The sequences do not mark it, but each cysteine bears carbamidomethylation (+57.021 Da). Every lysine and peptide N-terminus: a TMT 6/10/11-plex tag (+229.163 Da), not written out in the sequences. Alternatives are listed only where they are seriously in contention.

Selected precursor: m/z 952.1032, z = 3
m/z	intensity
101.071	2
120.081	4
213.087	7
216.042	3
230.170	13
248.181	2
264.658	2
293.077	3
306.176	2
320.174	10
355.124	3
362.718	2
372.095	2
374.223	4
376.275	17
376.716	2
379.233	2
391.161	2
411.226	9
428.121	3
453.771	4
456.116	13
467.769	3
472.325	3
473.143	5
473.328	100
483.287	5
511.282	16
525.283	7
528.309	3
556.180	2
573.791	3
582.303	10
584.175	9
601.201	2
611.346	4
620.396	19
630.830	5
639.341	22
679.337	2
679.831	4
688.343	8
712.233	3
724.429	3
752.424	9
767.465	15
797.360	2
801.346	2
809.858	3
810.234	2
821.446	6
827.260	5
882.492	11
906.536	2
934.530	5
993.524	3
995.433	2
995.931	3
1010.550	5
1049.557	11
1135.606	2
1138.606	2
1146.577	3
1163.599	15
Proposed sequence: GSHQIS[Phospho]LDNPDY[Phospho]QQDFFPK
Estimated confidence: 0.99
Not ruled out: none found
Modifications: phosphorylation on S6 and phosphorylation on Y12
Explained intensity: 87%
Cleavages seen: 12 of 18
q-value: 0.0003
Protein match: Epidermal growth factor receptor (EGFR, P00533)
Neutral mass: 2853.288 Da
Residues whose order the peaks leave open: G1-S2, S6-N9, P10-Y12
Identified fragments:
- 101.071: imm(Q)
- 120.081: imm(F)
- 213.087: int PD
- 216.042: imm(Y(ph))
- 230.170: tag ion
- 320.174: b4++
- 372.095: int Y[Phospho]Q
- 374.223: b2
- 376.275: y1
- 376.716: b5++
- 391.161: int QDF
- 411.226: b6-H3PO4++
- 456.116: int PDY[Phospho]
- 467.769: b7-H3PO4++
- 473.328: y2
- 483.287: a3
- 511.282: b3
- 525.283: b8-H3PO4++
- 582.303: b9-H3PO4++
- 584.175: int PDY[Phospho]Q
- 611.346: a4
- 620.396: y3
- 630.830: b10-H3PO4++
- 639.341: b4
- 688.343: b11-H3PO4++
- 712.233: int PDY[Phospho]QQ
- 724.429: a5
- 752.424: b5
- 767.465: y4
- 797.360: y10++
- 809.858: b12-H3PO4++
- 821.446: b6-H3PO4
- 827.260: int PDY[Phospho]QQD
- 882.492: y5
- 934.530: b7-H3PO4
- 993.524: y6-NH3
- 995.433: b15-H3PO4++
- 995.931: b15-H3PO4++ 13C
- 1010.550: y6
- 1049.557: b8-H3PO4
- 1138.606: y7
- 1163.599: b9-H3PO4

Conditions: Taxonomy: Homo sapiens. Recorded for this sample: strain: patient-derived xenograft line GBM84; material: glioblastoma xenograft tumour tissue; health: glioblastoma; method: TMT6plex labelling. Proteolytic enzyme: trypsin. Fragmentation technique: HCD.